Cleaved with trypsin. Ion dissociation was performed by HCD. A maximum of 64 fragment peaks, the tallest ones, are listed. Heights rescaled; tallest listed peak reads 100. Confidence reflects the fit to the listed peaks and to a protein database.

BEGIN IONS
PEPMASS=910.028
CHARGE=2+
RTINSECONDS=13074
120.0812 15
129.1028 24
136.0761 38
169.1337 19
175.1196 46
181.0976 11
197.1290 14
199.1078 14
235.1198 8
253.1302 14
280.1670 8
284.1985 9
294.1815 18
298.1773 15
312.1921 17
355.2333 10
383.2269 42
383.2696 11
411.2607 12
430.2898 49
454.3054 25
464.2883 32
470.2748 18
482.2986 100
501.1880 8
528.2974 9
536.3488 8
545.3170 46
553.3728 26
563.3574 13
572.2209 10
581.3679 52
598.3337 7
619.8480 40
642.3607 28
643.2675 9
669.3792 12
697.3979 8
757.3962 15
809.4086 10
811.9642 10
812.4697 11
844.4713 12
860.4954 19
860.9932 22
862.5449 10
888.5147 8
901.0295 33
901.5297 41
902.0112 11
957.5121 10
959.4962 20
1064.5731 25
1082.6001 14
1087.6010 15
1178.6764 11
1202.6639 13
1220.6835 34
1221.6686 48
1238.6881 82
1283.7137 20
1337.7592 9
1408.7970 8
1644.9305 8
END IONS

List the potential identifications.
1. VPTLAVPAISLPDDVRR	confident, 99%

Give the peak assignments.
169.1337 [a2] | 175.1196 [y1] | 181.0976 [PT-H2O internal] | 197.1290 [b2] | 199.1078 [PT internal] | 280.1670 [b3-H2O] | 284.1985 [LAV internal] | 294.1815 [PTL-H2O internal] | 298.1773 [b3] | 312.1921 [PTL internal] | 383.2269 [PTLA internal] | 383.2696 [a4] | 411.2607 [b4] | 430.2898 [y3] | 454.3054 [a5] | 464.2883 [b5-H2O] | 482.2986 [b5] | 545.3170 [y4] | 553.3728 [a6] | 563.3574 [b6-H2O] | 581.3679 [b6] | 619.8480 [y11(2+)] | 669.3792 [y12(2+)] | 757.3962 [y6] | 811.9642 [y15(2+)] | 812.4697 [y15(2+) 13C] | 860.4954 [y16(2+)] | 860.9932 [y16(2+) 13C] | 862.5449 [b9] | 901.0295 [precursor-H2O(2+)] | 901.5297 [precursor-H2O(2+) 13C] | 957.5121 [y8] | 1220.6835 [y11-H2O] | 1221.6686 [y11-NH3] | 1238.6881 [y11] | 1337.7592 [y12] | 1408.7970 [y13] | 1644.9305 [b16]

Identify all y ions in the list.
y1, y3, y4, y6, y8, y11, y12, y13, y15 and y16.

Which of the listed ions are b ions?
b2, b3, b4, b5, b6, b9 and b16.

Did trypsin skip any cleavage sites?
The peptide has 1, after R16.

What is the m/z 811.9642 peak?
Peak m/z 811.9642 -> y15(2+): the last 15 residues (TLAVPAISLPDDVRR), charge 2+.